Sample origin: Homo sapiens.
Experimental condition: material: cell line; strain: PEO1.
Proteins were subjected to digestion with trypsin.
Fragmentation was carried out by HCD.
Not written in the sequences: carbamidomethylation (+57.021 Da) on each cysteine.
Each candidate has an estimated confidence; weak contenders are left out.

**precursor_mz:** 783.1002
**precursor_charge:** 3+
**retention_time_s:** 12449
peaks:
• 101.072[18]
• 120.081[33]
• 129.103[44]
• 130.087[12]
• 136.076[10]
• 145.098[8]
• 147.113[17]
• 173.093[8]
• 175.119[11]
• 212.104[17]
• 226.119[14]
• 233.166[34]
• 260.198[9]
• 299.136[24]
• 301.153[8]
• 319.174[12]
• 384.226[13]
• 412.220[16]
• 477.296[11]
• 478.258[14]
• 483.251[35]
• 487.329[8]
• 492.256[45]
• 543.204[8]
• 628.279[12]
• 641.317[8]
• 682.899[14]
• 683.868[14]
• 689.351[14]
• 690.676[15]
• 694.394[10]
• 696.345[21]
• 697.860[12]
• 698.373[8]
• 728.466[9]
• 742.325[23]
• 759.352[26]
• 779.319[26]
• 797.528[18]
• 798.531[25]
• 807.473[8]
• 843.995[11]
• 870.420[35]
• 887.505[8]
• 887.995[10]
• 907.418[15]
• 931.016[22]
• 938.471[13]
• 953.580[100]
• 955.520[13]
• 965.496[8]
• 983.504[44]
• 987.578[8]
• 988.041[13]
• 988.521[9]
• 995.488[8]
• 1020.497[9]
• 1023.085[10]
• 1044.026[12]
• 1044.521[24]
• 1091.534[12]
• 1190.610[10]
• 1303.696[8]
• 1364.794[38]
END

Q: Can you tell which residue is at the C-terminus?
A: Lysine [K].

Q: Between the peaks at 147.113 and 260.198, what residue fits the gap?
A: The gap amounts to 113.085; the matching residue is leucine or isoleucine (L/I) at residue mass 113.084.

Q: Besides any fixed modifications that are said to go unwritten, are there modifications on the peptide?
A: Yes, record acetylation on the N-terminus.

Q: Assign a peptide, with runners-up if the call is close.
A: [Acetyl]-SNRNNNKLPSNLPQLQNLIK
Reliability: 0.99

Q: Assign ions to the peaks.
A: y1 (147.113); y2 (260.198); y4 (487.329); y6 (728.466); y8 (953.580); y8++ (477.296); y12 (1364.794); y12++ (682.899); b5 (628.279); b6 (742.325); b7 (870.420); b8 (983.504); b8++ (492.256); b11++ (641.317); b12++ (697.860); y1-H2O (129.103); y1-NH3 (130.087); b8-H2O (965.496); b8-H2O++ (483.251); b12-NH3++ (689.351); int. PQ (226.119); int. PSN (299.136); int. LPSN (412.220); int. PQLQNL (694.394); immonium Q (101.072)